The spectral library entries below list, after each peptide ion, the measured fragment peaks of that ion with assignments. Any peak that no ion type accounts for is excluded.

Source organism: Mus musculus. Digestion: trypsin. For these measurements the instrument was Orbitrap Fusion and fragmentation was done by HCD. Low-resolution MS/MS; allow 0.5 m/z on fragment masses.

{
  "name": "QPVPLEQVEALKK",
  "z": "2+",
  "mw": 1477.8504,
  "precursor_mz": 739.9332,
  "mass": [129.10, 147.18, 208.12, 209.16, 226.11, 275.20, 308.21, 325.18, 388.34, 405.29, 459.37, 518.35, 578.06, 588.41, 687.45, 731.19, 815.52, 944.57, 1057.67, 1073.59, 1154.69, 1155.70, 1186.67, 1253.79, 1254.76, 1314.69, 1315.78],
  "height": [0.234, 0.084, 0.049, 0.050, 0.063, 0.073, 0.065, 0.102, 0.036, 0.031, 0.058, 0.056, 0.436, 0.050, 0.044, 1.000, 0.061, 0.136, 0.048, 0.038, 0.262, 0.150, 0.079, 0.030, 0.019, 0.012, 0.013],
  "label": ["y1-H2O", "y1", "b2-H2O", "b2-NH3", "b2", "y2", "b3-NH3", "b3", "y3", "b4-NH3", "y4", "b5-NH3", "y10²⁺", "y5", "y6", "precursor-H2O²⁺", "y7", "y8", "y9", "b10-H2O", "y10", "y10 isotope", "b11-H2O", "y11", "y11 isotope", "b12-H2O", "b12-NH3"]
}
Est. probability: 0.99

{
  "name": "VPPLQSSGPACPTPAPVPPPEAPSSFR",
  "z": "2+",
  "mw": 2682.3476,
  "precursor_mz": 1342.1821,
  "mass": [169.05, 175.03, 197.10, 409.21, 507.34, 535.29, 593.26, 622.31, 664.32, 709.43, 766.39, 890.49, 891.46, 934.50, 935.58, 987.53, 1037.52, 1038.48, 1084.59, 1085.58, 1235.61, 1280.72, 1292.93, 1403.69, 1404.74, 1448.69, 1449.84, 1500.72, 1501.75, 1599.77, 1600.76, 1646.82],
  "height": [0.060, 0.065, 0.075, 0.034, 0.045, 0.119, 0.145, 0.042, 0.110, 0.057, 0.116, 0.141, 0.081, 0.095, 0.053, 0.169, 0.187, 0.120, 1.000, 0.582, 0.117, 0.126, 0.483, 0.078, 0.037, 0.078, 0.033, 0.026, 0.019, 0.026, 0.030, 0.022],
  "label": ["a2", "y1", "b2", "y3", "a5", "b5", "y5", "b6", "y6", "b7", "b8", "y8", "y8 isotope", "b10", "b10 isotope", "y9", "b11", "b11 isotope", "y10", "y10 isotope", "b13", "y12", "y26²⁺", "b15", "b15 isotope", "y14", "y14 isotope", "b16", "b16 isotope", "b17", "b17 isotope", "y16"]
}
Est. probability: 0.99

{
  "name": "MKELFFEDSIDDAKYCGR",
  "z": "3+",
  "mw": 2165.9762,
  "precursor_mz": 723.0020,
  "mass": [136.17, 175.14, 215.20, 243.19, 260.12, 349.23, 371.16, 389.20, 464.34, 498.25, 499.24, 502.21, 564.51, 609.32, 679.70, 686.42, 697.29, 759.79, 833.61, 927.44, 954.67, 1018.71, 1040.60, 1127.55, 1242.58, 1243.52, 1371.58, 1372.49, 1518.64],
  "height": [0.325, 0.375, 0.291, 0.265, 0.266, 0.185, 0.193, 0.359, 0.158, 0.404, 0.185, 0.183, 0.289, 0.362, 0.435, 0.278, 0.259, 0.470, 1.000, 0.529, 0.690, 0.236, 0.173, 0.291, 0.160, 0.110, 0.125, 0.059, 0.023],
  "label": ["immonium Y", "y1", "y2-NH3", "b2-NH3", "b2", "y6²⁺", "b3-H2O", "b3", "y8²⁺", "y4", "y4 isotope", "b4", "y10²⁺ or b9²⁺", "y5-NH3", "y17³⁺", "y12²⁺", "y6", "y13²⁺", "y14²⁺", "y8", "y16²⁺", "y17²⁺", "y9 or b8", "y10 or b9", "y11", "y11 isotope", "y12", "y12 isotope", "y13"]
}
Est. probability: 0.99